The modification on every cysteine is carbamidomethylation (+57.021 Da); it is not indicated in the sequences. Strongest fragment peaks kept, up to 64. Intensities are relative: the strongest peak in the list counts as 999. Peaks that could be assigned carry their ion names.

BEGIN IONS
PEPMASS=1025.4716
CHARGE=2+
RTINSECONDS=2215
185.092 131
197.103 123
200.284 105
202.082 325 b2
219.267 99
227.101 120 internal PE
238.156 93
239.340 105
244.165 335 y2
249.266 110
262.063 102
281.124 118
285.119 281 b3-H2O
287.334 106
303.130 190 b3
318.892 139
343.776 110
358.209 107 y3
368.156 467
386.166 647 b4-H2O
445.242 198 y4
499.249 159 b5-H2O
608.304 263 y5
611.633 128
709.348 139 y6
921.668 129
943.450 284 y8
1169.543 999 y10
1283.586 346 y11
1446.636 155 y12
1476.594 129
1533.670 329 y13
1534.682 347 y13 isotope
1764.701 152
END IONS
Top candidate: SNTTISYNPESFTYSNPK, 0.99
Calculated monoisotopic mass: 2048.9327 Da; Mass error: -2.0 ppm; Bonds covered: 12 of 17; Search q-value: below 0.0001; Precursor neutral mass: 2048.929 Da

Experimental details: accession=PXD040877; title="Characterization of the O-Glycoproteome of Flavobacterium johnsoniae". The sample derives from Flavobacterium johnsoniae UW101. Experimental condition: strain: UW101; extract: SDS-PAGE gel bands, trypsin digest. Enzyme: trypsin. Spectra were acquired on Orbitrap Fusion Lumos.